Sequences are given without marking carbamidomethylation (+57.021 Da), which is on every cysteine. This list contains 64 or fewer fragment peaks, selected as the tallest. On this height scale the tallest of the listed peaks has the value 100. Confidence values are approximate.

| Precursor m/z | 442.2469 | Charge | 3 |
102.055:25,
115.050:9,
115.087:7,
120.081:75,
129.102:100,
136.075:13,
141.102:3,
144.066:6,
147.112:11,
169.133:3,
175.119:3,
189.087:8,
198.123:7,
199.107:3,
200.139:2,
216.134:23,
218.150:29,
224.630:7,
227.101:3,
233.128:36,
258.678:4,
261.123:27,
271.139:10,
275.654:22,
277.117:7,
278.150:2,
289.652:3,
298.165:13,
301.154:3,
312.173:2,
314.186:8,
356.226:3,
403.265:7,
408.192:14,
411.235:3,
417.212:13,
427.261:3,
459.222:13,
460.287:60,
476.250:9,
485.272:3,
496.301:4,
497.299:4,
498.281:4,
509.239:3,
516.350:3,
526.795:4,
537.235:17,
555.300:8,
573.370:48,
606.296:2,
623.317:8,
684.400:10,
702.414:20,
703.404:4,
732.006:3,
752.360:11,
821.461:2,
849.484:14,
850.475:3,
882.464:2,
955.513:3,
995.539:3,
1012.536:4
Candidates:
1. SKPYFELK[GG]AK - 99%
Formula: C62H97N15O17
Calculated monoisotopic mass: 1323.7187 Da
Explained intensity: 77%
Cleavages seen: 8 of 9
Ion assignments:
129.102  y1-H2O
120.081  F immonium
460.287  y3
573.370  y4
233.128  internal-PY-CO
218.150  y2
261.123  internal-PY
102.055  E immonium
216.134  b2
702.414  y5
537.235  internal-PYFE
849.484  y6
408.192  internal-PYF
459.222  b4-NH3
136.075  Y immonium
752.360  b6
147.112  y1
684.400  y5-H2O
476.250  b4
623.317  b5
555.300  y8++
198.123  b2-H2O
277.117  internal-FE
1012.536  y7
485.272  internal-ELK[GG]
356.226  internal-LK[GG]
199.107  b2-NH3
200.139  y2-H2O
606.296  b5-NH3

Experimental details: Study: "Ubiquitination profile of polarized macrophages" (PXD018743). The sample was sourced from Mus musculus. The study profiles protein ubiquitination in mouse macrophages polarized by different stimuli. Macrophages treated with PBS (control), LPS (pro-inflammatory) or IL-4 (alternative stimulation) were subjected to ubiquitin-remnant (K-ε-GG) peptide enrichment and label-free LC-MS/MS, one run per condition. Recorded for this sample: material: macrophages; treatment: vehicle (PBS); extract: K-ε-GG ubiquitin remnant peptide enrichment. The enzyme used for digestion was trypsin. Mass spectrometer Q Exactive, fragmentation HCD.